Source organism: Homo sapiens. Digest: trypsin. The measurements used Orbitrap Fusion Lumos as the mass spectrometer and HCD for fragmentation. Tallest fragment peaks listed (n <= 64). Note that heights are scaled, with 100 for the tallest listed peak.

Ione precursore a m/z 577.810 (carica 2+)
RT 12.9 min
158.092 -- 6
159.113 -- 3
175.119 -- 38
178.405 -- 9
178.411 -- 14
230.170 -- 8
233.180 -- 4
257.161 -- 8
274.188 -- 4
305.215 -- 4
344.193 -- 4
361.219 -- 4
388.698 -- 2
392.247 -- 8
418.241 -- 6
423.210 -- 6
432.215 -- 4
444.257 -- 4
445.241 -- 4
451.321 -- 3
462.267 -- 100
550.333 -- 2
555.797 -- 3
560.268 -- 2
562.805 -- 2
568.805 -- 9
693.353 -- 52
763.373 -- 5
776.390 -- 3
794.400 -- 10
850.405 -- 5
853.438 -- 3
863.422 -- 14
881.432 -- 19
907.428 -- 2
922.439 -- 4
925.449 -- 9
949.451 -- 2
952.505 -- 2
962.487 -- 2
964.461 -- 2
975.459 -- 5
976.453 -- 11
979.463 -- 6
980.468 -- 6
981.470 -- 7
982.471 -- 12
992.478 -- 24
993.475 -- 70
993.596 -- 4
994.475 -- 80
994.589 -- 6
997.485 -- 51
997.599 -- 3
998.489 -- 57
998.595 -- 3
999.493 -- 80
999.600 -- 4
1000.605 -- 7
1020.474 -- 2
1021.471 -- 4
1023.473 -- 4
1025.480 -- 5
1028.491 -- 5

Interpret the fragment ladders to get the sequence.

The precursor appears at m/z 577.810 with charge 2+; its neutral mass is 1153.605 Da.

The y ladder begins at 19.018 (water plus a proton) and is read from the C-terminus:
y1 175.119: +156.101 = R
y2 274.188: +99.069 = V
y3 361.219: +87.031 = S
y4 462.267: +101.048 = T
y6 763.373: +301.106 = possibly D + W (order not shown)
Remainder from the last y ion to MH+: 391.24 = S with the terminal +304.21

b series, reading in from the N-terminus, initial value a proton (1.007):
b1 392.247: +391.240 = S with the terminal +304.21
b3 693.353: +301.106 = possibly D + W (order not shown)
b4 794.400: +101.047 = T
b5 881.432: +87.032 = S
Gap between the last b ion and the whole peptide (MH+, less water): 255.17 = possibly R + V (order not shown)

Putting the steps together: [TMTpro]-S[301.106 Da]TSVR. This is not a full sequence.

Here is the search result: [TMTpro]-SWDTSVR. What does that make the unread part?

301.106 = WD (calculated 301.106)
Its calculated mass is 1153.605 Da, and the precursor gives 1153.605.

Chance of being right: 0.99
Labelled peaks: {"y1-NH3": 158.092, "y1": 175.119, "y2-NH3": 257.161, "y2": 274.188, "whole tag": 305.215, "y3-NH3": 344.193, "y3": 361.219, "b1": 392.247, "y4-H2O": 444.257, "y4-NH3": 445.241, "y4": 462.267, "a2": 550.333, "y5-NH3": 560.268, "precursor-H2O²⁺": 568.805, "b3": 693.353, "y6": 763.373, "b4-H2O": 776.390, "b4": 794.400, "a5": 853.438, "b5-H2O": 863.422, "b5": 881.432, "b6-H2O": 962.487}